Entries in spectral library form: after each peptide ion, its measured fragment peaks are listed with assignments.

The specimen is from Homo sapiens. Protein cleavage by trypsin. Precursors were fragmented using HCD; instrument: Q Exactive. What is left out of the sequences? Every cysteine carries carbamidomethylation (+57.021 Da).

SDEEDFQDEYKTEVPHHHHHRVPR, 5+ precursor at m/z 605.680
102.055; 26 = imm E
115.050; 18
120.081; 48 = imm F
129.102; 21
131.081; 15
157.061; 65
175.071; 50 = a2
203.066; 67 = b2
217.082; 19 = internal DE-CO
231.097; 16 = internal TE
235.107; 24
245.077; 25 = internal DE
332.108; 15 = b3
356.108; 16
437.234; 39 = y10+++
469.762; 18 = y7++
470.259; 21 = y11+++
538.291; 28 = y8++
572.032; 22
572.284; 23
613.055; 21
613.305; 22
641.811; 22
644.005; 15 = y15+++
655.346; 100 = y10++
669.570; 16
669.820; 25
670.070; 22
702.079; 17
702.331; 15
704.882; 18 = y11++
725.361; 44 = y17+++
762.044; 15
762.374; 36
768.048; 24 = y18+++
769.400; 15 = y12++
817.405; 24
819.925; 45 = y13++
855.411; 22 = y20+++
883.974; 15 = y14++
Reliability: high, 99%

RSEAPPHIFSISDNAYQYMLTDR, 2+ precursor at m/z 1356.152
149.734; 4
149.790; 4
150.680; 30
150.735; 48
150.791; 22
175.119; 74 = y1
339.026; 7
339.150; 7
339.276; 5
373.182; 17 = b3
416.224; 4 = a4
444.219; 18 = b4
775.383; 4 = b7
888.466; 6 = b8
957.459; 3 = b17++
1035.535; 4 = b9
1038.989; 6 = b18++
1134.539; 6 = y19++
1161.549; 5 = y20-NH3++
1235.656; 4 = b11
1257.554; 3 = y10-NH3
1269.090; 5 = b22++
1274.581; 55 = y10
1278.096; 3 = y22++
1326.133; 6
1327.612; 4
1334.134; 8
1338.633; 5
1341.142; 5
1342.580; 5
1347.141; 31 = precursor-H2O++
1347.637; 100 = precursor-NH3++
1369.918; 6
1420.680; 3 = b13-NH3
1437.709; 47 = b13
1476.645; 3 = y12
1823.833; 4 = y15
2268.088; 4 = y19
2339.121; 3 = y20
2537.189; 9 = b22
Reliability: high, 99%

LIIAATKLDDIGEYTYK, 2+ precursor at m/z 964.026
101.071; 21
110.071; 32
120.081; 41
129.102; 95 = y1-H2O
130.086; 24 = y1-NH3
136.076; 72 = imm Y
147.113; 44 = y1
175.119; 25
199.181; 76 = a2
212.103; 31
227.102; 31
227.175; 100 = b2
244.165; 28
256.165; 25 = internal IAA
310.176; 30 = y2
340.161; 28
340.259; 41 = b3
369.249; 25 = internal IIAA
411.224; 22 = y3
411.296; 25 = b4
468.219; 34
514.262; 23
560.351; 30
574.286; 27 = y4
636.308; 30
760.351; 25 = y6
850.938; 25 = y15++
873.433; 35 = y7
988.460; 32 = y8
1030.550; 26
1031.051; 35
1103.485; 37 = y9
1216.571; 48 = y10
1304.126; 39
1344.672; 44 = y11
1359.638; 38
1445.717; 43 = y12
1516.749; 33 = y13
1587.782; 29 = y14
1619.791; 26
Reliability: high, 99%

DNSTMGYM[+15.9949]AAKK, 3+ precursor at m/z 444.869
104.053; 40 = imm M
129.102; 100 = y1-H2O
130.086; 26 = y1-NH3
136.075; 37 = imm Y
143.045; 14
143.081; 12 = internal AA
147.113; 32 = y1
157.097; 17
161.092; 13 = internal ST-CO
175.119; 13
185.055; 37
189.087; 14 = internal ST
193.097; 13
195.040; 19
202.082; 13 = a2
205.100; 15
212.066; 11 = b2-H2O
213.050; 22 = b2-NH3
230.077; 27 = b2
230.150; 11
246.181; 30
275.208; 14 = y2
346.245; 12 = y3
355.124; 18
359.028; 20
392.704; 24 = y7++
417.281; 28 = y4
426.225; 12 = y8-CH4SO++
458.224; 33 = y8++
500.318; 17 = y5-CH4SO
538.266; 14
557.340; 20
564.316; 23 = y5
687.309; 14
720.402; 44 = y7-CH4SO
727.379; 11 = y6
774.336; 21
784.400; 70 = y7
851.442; 17 = y8-CH4SO
915.440; 23 = y8
Reliability: high, 99%